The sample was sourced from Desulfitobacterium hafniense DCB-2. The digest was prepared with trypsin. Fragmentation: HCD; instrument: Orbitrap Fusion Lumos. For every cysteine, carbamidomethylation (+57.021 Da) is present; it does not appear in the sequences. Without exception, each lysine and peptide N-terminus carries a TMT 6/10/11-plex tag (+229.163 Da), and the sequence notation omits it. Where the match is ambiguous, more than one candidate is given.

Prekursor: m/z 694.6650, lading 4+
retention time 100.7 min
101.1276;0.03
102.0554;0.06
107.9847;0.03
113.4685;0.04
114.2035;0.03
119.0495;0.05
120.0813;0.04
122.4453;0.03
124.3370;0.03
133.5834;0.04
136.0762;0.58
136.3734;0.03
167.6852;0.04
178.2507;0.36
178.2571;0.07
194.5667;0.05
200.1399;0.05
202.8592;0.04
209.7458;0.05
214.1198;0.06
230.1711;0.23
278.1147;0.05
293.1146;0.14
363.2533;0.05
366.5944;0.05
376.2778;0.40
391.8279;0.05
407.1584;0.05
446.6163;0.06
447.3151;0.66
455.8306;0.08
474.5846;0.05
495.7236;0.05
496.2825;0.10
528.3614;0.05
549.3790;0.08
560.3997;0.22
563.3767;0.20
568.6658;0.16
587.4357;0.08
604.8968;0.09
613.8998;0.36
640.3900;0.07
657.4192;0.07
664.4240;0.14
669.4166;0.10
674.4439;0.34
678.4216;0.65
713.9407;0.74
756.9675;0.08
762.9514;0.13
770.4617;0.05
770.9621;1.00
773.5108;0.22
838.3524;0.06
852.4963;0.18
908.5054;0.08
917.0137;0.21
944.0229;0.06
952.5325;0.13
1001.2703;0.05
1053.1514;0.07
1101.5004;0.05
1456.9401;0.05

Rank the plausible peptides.
KPLIGSATEANYEAVVNLAK
Probability correct: 99%

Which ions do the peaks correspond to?
376.2778 is y1, 447.3151 is y2, 560.3997 is y3, 674.4439 is y4, 773.5108 is y5, 587.4357 is b1, 455.8306 is b4²⁺, 563.3767 is b7²⁺, 613.8998 is b8²⁺, 678.4216 is b9²⁺, 713.9407 is b10²⁺, 770.9621 is b11²⁺, 852.4963 is b12²⁺, 917.0137 is b13²⁺, 952.5325 is b14²⁺, 657.4192 is y4-NH3, 604.8968 is b8-H2O²⁺, 669.4166 is b9-H2O²⁺, 908.5054 is b13-NH3²⁺, 944.0229 is b14-NH3²⁺, 214.1198 is int(VN), 278.1147 is int(NY), 293.1146 is int(YE), 407.1584 is int(NYE), 102.0554 is imm E, 136.0762 is imm Y, 230.1711 is whole tag

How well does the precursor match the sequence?
The calculated m/z is 694.6610, so the error is +5.7 ppm.

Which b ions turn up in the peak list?
b1, b4, b7, b8, b9, b10, b11, b12, b13 and b14.

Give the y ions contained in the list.
y1, y2, y3, y4 and y5.

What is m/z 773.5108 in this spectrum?
For m/z 773.5108, the assignment is y5: the last 5 residues (VNLAK), charge 1+.